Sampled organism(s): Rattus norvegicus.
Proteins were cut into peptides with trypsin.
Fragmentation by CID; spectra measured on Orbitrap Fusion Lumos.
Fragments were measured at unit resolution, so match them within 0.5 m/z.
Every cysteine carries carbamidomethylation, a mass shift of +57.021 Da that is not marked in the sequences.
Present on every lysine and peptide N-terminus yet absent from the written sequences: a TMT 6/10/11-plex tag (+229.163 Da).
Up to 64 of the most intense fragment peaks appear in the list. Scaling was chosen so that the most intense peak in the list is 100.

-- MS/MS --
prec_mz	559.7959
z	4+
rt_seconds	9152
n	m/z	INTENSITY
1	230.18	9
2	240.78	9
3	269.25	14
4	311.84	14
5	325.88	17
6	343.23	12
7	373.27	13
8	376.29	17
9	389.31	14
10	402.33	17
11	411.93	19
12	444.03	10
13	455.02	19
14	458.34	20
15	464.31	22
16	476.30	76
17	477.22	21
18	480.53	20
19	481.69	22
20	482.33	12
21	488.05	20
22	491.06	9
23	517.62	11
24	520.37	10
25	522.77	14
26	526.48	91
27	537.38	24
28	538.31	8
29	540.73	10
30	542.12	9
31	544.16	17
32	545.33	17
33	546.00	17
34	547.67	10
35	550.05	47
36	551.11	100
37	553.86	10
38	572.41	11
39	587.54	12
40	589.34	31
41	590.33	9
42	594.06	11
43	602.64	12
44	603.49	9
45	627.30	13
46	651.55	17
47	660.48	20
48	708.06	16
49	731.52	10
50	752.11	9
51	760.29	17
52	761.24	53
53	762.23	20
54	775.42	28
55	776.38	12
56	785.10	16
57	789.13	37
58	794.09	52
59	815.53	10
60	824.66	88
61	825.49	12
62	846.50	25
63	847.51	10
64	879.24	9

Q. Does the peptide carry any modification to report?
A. The answer is no.

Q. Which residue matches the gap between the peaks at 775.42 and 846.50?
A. Gap of 71.08 observed, consistent with residue mass 71.04 for alanine (A).

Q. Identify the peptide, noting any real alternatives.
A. LHGLGDTGHSWADALSTIR (prob. 0.99)

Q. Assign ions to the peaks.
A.
  240.78 b2^2
  269.25 b3^2
  325.88 b4^2
  343.23 b1
  389.31 y3
  411.93 b6^2
  458.34 y4-H2O
  476.30 y4
  477.22 y4 isotope
  526.48 b13^3
  537.38 b3
  538.31 b3 isotope
  550.05 b14^3
  572.41 y5-NH3
  589.34 y5
  590.33 y5 isotope
  660.48 y6
  708.06 y13^2
  731.52 b12^2
  775.42 y7
  776.38 y7 isotope
  789.13 b13^2
  794.09 y15^2
  824.66 b14^2
  846.50 y8
  847.51 y8 isotope
  879.24 y17^2

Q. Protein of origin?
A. Acyl-protein thioesterase 2 (Lypla2, Q9QYL8), residues 30 to 48.

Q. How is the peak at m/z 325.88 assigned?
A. At m/z 325.88 the ion is b4^2, which denotes the first 4 residues (LHGL), charge 2+.

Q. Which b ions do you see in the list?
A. b1, b2, b3, b4, b6, b12, b13 and b14.